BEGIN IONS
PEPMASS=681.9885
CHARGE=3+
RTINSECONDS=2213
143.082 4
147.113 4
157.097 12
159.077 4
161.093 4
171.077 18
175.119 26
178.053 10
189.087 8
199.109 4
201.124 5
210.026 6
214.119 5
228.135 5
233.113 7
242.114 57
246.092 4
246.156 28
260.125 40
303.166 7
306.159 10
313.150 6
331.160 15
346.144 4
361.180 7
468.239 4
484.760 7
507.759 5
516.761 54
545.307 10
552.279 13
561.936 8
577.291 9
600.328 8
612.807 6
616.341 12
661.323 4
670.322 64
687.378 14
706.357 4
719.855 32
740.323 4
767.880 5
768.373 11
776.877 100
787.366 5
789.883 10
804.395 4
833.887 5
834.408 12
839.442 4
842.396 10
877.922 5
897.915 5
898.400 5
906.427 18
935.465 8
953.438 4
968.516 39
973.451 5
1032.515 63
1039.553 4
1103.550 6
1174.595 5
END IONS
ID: SRNGGKPAAGAADADVNMAGVD
Reliability: 90%
Calculated mass: 2042.9440 Da
Mass error: -0.1 ppm
Share of listed intensity explained: 31%
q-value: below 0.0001
Protein match: 50S ribosomal protein L24, chloroplastic (Esi_0091_0005, D7G8N0)
Species: Ectocarpus siliculosus
Interpreted peaks: 228.135 internal-AGV, 233.113 y2, 577.291 b13++, 612.807 b14++, 661.323 b15-H2O++, 670.322 b15++, 719.855 b16++, 776.877 b17++, 833.887 b18-NH3++, 839.442 b9, 842.396 b18++, 877.922 b19++, 897.915 b20-NH3++, 906.427 b20++
Likely interfering peptide: STAAPTM[Oxidation]AAALDAR, charge 2, m/z 681.84; its peaks: 175.119 y1, 189.087 b2, 246.156 y2, 260.125 b3, 331.160 b4, 361.180 y3, 545.307 y5, 616.341 y6, 687.378 y7, 834.408 y8, 935.465 y9, 1032.515 y10, 1103.550 y11, 1174.595 y12

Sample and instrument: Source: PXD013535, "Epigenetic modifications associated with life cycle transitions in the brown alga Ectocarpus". Species of origin: Ectocarpus siliculosus. Sample details: strain: Ec32; material: histones from isolated nuclei; extract: acid-extracted histones, SDS-PAGE gel band, protease digest. The digest was prepared with trypsin. MS2 spectra: HCD, acquired on Q Exactive HF-X.